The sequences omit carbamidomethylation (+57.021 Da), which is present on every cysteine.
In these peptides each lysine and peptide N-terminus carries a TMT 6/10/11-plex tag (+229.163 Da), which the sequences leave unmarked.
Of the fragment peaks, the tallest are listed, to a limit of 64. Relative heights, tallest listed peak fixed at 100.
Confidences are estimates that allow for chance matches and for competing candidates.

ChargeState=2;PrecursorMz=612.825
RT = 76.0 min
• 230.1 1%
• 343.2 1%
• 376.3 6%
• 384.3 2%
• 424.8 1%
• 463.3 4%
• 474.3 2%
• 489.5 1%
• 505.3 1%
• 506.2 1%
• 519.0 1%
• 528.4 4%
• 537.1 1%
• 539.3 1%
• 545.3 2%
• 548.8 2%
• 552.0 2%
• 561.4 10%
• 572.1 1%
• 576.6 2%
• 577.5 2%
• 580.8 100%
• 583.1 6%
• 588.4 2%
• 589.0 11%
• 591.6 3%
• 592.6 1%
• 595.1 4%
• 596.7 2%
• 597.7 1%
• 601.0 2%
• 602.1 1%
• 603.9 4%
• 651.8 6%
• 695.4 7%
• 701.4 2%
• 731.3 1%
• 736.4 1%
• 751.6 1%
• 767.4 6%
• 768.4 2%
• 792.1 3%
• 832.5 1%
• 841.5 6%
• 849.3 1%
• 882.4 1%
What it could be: {"LMAPFNM(+15.99)R": 0.65, "other": 0.35}
Measured neutral mass: 1223.635 Da
Peak assignments: y4 at 583.1, y6++ at 376.3, b3 at 545.3, precursor-H2O++ at 603.9

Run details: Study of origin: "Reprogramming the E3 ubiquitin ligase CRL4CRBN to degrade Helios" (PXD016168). Sample organism: Homo sapiens. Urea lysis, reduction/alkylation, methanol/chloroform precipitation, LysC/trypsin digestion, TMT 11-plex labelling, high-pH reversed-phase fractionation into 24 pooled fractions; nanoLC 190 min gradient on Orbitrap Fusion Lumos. Sample details: run type: fraction series; strain: Jurkat; material: cells; health: T-cell acute lymphoblastic leukemia cell line; time: 4 hours; tmt channels: vehicle (DMSO) x3, ALV1 1 µM, ALV2 1 µM; fraction: 6. Enzyme used for proteolysis: trypsin. Data were collected with CID fragmentation on Orbitrap Fusion Lumos. Fragment masses are of low resolution, good to about 0.5 m/z.